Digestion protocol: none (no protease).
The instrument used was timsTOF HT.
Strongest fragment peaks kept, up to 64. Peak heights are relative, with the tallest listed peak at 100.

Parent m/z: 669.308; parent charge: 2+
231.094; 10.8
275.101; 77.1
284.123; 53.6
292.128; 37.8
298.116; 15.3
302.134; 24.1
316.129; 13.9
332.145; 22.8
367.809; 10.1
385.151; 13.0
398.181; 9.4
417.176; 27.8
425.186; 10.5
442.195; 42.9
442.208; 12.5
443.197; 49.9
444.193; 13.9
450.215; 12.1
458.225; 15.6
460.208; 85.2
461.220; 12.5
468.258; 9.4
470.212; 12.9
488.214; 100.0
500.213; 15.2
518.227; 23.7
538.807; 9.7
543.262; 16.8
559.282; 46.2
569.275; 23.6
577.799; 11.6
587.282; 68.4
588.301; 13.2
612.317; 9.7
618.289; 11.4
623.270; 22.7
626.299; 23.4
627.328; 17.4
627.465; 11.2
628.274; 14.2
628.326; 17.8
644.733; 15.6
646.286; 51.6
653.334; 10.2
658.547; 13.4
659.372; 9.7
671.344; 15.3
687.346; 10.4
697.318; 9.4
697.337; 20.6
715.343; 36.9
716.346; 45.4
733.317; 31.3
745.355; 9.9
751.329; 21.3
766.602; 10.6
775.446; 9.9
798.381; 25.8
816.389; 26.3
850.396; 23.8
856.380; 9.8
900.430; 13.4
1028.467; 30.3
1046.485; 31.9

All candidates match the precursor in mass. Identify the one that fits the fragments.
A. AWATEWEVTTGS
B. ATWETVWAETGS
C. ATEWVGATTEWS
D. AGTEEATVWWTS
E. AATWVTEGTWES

C, that is, ATEWVGATTEWS. In terms of matched b and y ions, the counts are 0 for A, 2 for B, 10 for C, 1 for D and 1 for E.

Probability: 99%
Peak identities:
b(3)-H2O	284.12
y(2)	292.13
b(3)	302.13
int EW	316.13
int TTE	332.15
int TEW	417.18
b(4)-H2O	470.21
b(4)	488.21
int TTEW	518.23
b(5)-H2O	569.28
b(5)	587.28
y(5)	623.27
b(6)-H2O	626.30
a(7)	687.35
b(7)-H2O	697.34
b(7)	715.34
y(7)-H2O	733.32
y(7)	751.33
b(8)-H2O	798.38
b(8)	816.39
y(8)	850.40
b(10)-H2O	1028.47
b(10)	1046.49